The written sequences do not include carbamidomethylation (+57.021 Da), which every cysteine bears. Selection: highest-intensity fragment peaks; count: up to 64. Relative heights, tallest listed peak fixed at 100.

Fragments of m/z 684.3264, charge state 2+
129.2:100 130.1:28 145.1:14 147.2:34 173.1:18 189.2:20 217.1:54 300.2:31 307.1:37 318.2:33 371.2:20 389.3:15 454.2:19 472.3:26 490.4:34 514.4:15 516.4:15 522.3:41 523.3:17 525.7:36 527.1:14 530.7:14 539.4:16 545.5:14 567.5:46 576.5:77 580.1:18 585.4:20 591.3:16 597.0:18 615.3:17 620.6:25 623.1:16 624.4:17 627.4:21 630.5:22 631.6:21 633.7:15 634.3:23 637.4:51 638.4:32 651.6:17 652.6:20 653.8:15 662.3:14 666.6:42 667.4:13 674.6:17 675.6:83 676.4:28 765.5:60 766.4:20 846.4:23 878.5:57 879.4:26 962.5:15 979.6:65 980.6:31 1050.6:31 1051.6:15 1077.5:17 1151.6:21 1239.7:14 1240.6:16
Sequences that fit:
#1 TDTATLKDTNCK (high, 99%)
Modifications: only the fixed ones; Elemental formula: C54H94N16O23S; Theoretical neutral mass: 1366.6398 Da; Error: -1.2 ppm; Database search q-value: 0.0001; Neutral mass: 1366.638 Da; Order not shown by the fragments: T1-D2, T9-N10
Fragment ions: 129.2 is y1-18; 675.6 is precursor-18^2; 576.5 is y10^2; 979.6 is y8; 765.5 is y6; 878.5 is y7; 217.1 is b2; 637.4 is y5; 522.3 is y4; 307.1 is y2; 525.7 is y9^2; 490.4 is y8^2 or b5; 147.2 is y1; 318.2 is b3; 1050.6 is y9; 980.6 is y8 isotope; 300.2 is b3-18; 472.3 is b5-18; 879.4 is y7 isotope; 846.4 is b8; 1151.6 is y10; 189.2 is a2; 585.4 is b6-18; 766.4 is y6 isotope; 371.2 is b4-18; 523.3 is y4 isotope; 962.5 is y8-17; 389.3 is b4; 1051.6 is y9 isotope

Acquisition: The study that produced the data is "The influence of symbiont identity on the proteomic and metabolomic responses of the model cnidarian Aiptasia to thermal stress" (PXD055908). Origin (species): Exaiptasia diaphana. The sample: material: host tissue fraction (symbionts removed). The peptides result from digestion with trypsin. Fragmentation: HCD; instrument: Orbitrap Fusion Lumos. Expect fragment mass errors of up to 0.5 m/z.